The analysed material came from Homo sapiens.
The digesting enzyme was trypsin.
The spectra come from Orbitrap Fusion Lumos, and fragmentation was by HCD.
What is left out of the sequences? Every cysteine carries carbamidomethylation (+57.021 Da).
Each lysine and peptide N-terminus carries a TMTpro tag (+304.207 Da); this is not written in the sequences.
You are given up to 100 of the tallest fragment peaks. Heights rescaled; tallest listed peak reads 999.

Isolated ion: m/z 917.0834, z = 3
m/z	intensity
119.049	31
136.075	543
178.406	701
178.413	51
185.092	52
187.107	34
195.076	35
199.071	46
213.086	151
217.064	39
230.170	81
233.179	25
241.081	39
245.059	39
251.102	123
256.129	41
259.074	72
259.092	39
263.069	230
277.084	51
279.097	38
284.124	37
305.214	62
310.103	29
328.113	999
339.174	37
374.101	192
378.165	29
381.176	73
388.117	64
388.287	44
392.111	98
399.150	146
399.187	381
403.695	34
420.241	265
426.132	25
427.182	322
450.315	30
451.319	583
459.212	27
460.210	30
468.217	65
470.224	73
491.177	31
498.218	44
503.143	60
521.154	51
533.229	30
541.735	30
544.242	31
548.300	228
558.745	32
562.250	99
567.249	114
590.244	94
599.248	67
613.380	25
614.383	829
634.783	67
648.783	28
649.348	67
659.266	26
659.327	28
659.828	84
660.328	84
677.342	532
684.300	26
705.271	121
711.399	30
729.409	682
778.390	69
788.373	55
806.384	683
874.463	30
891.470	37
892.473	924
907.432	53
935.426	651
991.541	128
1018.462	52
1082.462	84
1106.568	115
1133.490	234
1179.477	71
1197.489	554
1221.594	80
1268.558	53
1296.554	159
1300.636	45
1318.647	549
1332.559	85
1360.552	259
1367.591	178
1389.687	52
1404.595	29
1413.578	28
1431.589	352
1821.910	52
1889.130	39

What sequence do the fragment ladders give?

The precursor is at m/z 917.0834, its charge is 3+, and its neutral mass is 2748.228 Da.

The y series goes from the C-terminus, and its starting value is water plus a proton (19.018):
y1 451.319: +432.301 = K(+304.21)
y2 614.383: +163.064 = Y
y3 729.409: +115.026 = D
y4 892.473: +163.064 = Y
y5 991.541: +99.068 = V
y6 1106.568: +115.027 = D
y7 1221.594: +115.026 = D
y8 1318.647: +97.053 = P
y9 1389.687: +71.040 = A
Delta (MH+ - last y): 1359.55 = a gap (residues unknown)

The b ladder begins at 1.007 (a proton) and is read from the N-terminus:
b1 420.241: +419.234 = D with the terminal +304.21
b2 548.300: +128.059 = Q
b3 677.342: +129.042 = E
b4 806.384: +129.042 = E
b5 935.426: +129.042 = E
b6 1082.462: +147.036 = M(+15.99)
b7 1197.489: +115.027 = D
b8 1360.552: +163.063 = Y
b9 1431.589: +71.037 = A

The peptide that matches is DQEEEM[+15.9949]DYAPDDVYDYK, with a calculated mass of 2748.225 Da.

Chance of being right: 99%
Labelled peaks: 136.075 = Y immonium, 185.092 = PD-CO internal, 213.086 = PD internal, 241.081 = EE-H2O internal, 251.102 = DY-CO internal, 259.074 = EM[+15.9949]-H2O internal, 259.092 = EE internal, 263.069 = M[+15.9949]D internal, 277.084 = EM[+15.9949] internal, 279.097 = DY internal, 284.124 = APD internal, 305.214 = intact tag, 328.113 = PDD internal, 374.101 = EM[+15.9949]D-H2O internal, 378.165 = DVY internal, 392.111 = EM[+15.9949]D internal, 399.150 = APDD internal, 420.241 = b1+, 426.132 = M[+15.9949]DY internal, 427.182 = PDDV internal, 451.319 = y1+, 521.154 = EEM[+15.9949]D internal, 548.300 = b2+, 590.244 = PDDVY internal, 614.383 = y2+, 649.348 = a3+, 659.327 = b3-H2O+, 659.828 = y8++, 660.328 = y8++ iso1, 677.342 = b3+, 705.271 = PDDVYD internal, 711.399 = y3-H2O+, 729.409 = y3+, 778.390 = a4+, 788.373 = b4-H2O+, 806.384 = b4+, 874.463 = y4-H2O+, 892.473 = y4+, 907.432 = a5+, 935.426 = b5+, 991.541 = y5+, 1018.462 = b6-CH4SO+, 1082.462 = b6+, 1106.568 = y6+, 1133.490 = b7-CH4SO+, 1179.477 = b7-H2O+, 1197.489 = b7+, 1221.594 = y7+, 1296.554 = b8-CH4SO+, 1300.636 = y8-H2O+, 1318.647 = y8+, 1332.559 = a8+, 1360.552 = b8+, 1367.591 = b9-CH4SO+, 1389.687 = y9+, 1413.578 = b9-H2O+, 1431.589 = b9+